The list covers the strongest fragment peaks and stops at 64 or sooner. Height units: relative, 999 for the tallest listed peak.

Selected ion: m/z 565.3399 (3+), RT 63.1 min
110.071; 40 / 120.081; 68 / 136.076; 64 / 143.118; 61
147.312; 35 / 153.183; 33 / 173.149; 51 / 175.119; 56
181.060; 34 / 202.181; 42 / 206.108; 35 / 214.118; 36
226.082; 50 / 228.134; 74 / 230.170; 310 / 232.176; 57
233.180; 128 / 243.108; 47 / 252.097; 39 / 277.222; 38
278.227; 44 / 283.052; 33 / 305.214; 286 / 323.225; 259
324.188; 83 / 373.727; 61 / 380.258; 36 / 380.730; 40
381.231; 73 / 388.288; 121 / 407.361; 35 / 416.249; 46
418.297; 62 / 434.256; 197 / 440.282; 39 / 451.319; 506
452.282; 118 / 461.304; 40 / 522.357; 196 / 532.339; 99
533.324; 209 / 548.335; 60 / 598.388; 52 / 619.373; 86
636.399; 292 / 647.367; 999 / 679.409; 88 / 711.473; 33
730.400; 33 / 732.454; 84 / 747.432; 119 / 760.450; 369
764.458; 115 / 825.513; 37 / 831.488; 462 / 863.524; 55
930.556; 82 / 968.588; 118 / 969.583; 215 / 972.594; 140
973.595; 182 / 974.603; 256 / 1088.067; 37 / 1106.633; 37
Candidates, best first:
  [TMTpro]-EVNLAVQNAK[TMTpro] - firm
Molecular formula: C62[13C]14H130N16[15N]4O22
Precursor mass error: -2.4 ppm
Protein: 4-trimethylaminobutyraldehyde dehydrogenase (ALDH9A1, P49189)
Taxon: Homo sapiens
Neutral mass: 1692.998 Da
Order not fixed by the main ion series: none
What each peak is: 451.32 y1 +K[TMTpro] | 522.36 y2 +A | 636.40 y3 +N | 764.46 y4 +Q | 863.52 y5 +V | 434.26 b1 +[TMTpro]-E | 533.32 b2 +V | 647.37 b3 +N | 760.45 b4 +L | 831.49 b5 +A | 930.56 b6 +V | 747.43 y4-NH3 | 619.37 a3 | 732.45 a4 | 214.12 int(VN) | 228.13 int(NL) | 243.11 int(QN) | 305.21 tag ion

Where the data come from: Sample: Homo sapiens. For digestion, trypsin was used. Spectra from Orbitrap Exploris 480, fragmentation method HCD.